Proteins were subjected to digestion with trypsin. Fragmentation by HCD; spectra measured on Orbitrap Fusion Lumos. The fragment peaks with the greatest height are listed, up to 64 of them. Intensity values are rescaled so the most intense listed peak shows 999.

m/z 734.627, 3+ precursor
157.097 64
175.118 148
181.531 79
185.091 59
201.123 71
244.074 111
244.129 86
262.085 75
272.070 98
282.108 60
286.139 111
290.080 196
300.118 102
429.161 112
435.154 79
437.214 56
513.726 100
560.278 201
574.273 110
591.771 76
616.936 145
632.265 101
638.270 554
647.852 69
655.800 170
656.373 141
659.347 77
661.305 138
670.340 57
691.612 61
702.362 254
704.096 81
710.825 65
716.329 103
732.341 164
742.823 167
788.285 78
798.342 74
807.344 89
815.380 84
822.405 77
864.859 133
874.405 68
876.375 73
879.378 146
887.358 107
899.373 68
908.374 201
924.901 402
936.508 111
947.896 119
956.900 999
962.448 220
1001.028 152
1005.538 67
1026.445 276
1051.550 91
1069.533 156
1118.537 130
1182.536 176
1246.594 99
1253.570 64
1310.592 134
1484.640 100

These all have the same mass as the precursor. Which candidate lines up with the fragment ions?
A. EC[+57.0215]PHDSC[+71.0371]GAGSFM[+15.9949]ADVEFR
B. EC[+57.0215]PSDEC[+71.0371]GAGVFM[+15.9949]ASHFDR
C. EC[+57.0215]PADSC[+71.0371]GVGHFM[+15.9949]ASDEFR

(B)
A count of matched b and y ions gives 4 for A, 20 for B and 4 for C.

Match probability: 90%
Fragment assignments: 956.900 is y17 2+, 638.270 is y17 3+, 924.901 is y17-CH4SO 2+, 1026.445 is y8, 962.448 is y8-CH4SO, 908.374 is y16 2+, 290.080 is b2, 1182.536 is y10, 655.800 is y12 2+, 742.823 is y13 2+, 732.341 is y6, 175.118 is y1, 879.378 is y7, 661.305 is y5, 1310.592 is y12, 864.859 is y15 2+, 1118.537 is y10-CH4SO, 947.896 is y17-H2O 2+, 429.161 is PSDE internal, 574.273 is y4, 300.118 is PSD internal, 1484.640 is y13, 513.726 is y8 2+, 1246.594 is y12-CH4SO, 272.070 is b2-H2O, 807.344 is y14 2+, 815.380 is y7-CH4SO, 591.771 is y10 2+, 262.085 is a2, 798.342 is y14-H2O 2+, 876.375 is y16-CH4SO 2+, 899.373 is y16-H2O 2+, 710.825 is y13-CH4SO 2+, 1253.570 is y11, 157.097 is GV internal, 691.612 is y18 3+, 282.108 is PSD-H2O internal, 185.091 is PS internal, 437.214 is y3